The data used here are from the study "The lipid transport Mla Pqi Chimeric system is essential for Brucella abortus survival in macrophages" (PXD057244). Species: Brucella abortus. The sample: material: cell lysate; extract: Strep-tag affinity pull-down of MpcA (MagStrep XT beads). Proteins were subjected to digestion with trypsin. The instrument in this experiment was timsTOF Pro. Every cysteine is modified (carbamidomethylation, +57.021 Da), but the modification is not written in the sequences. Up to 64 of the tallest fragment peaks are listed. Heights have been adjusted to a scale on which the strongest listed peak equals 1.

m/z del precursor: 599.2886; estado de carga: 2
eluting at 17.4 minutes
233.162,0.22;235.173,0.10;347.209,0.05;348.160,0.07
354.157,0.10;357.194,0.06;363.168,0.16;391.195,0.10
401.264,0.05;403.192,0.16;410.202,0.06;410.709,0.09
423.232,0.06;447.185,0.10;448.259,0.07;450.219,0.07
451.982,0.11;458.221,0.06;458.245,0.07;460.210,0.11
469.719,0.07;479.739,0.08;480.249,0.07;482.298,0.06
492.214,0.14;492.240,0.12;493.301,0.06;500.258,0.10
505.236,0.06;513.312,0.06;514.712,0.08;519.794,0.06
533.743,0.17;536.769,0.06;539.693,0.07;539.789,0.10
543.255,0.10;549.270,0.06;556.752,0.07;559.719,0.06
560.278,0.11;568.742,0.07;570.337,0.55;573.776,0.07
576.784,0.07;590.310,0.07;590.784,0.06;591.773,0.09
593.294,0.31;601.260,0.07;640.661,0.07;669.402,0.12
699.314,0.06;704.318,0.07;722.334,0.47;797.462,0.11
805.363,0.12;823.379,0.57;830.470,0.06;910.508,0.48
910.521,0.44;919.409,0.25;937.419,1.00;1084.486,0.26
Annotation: y3 (391.20), y4 (492.24), y5 (593.29), y6 (722.33), y7 (823.38), y8 (937.42), y9 (1084.49), y6-H2O (704.32), y7-H2O (805.36), y7-H2O++ (403.19), y8-H2O (919.41), y8-H2O++ (460.21), y9-H2O++ (533.74), b3-H2O (357.19), b4-H2O (458.25), a2 (233.16), a3 (347.21), prec-NH3++ (590.78), internal FNT (363.17)
Peptide: IFNTETTTDR (very high, 99%)
Theoretical neutral mass: 1196.5673 Da
Precursor error: -3.9 ppm
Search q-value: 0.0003
Protein: Bifunctional glutamine synthetase adenylyltransferase/adenylyl-removing enzyme (glnE, Q57EC6)
Protein's organism: Brucella abortus
Neutral mass: 1196.563 Da
Order taken from the database: T8-R10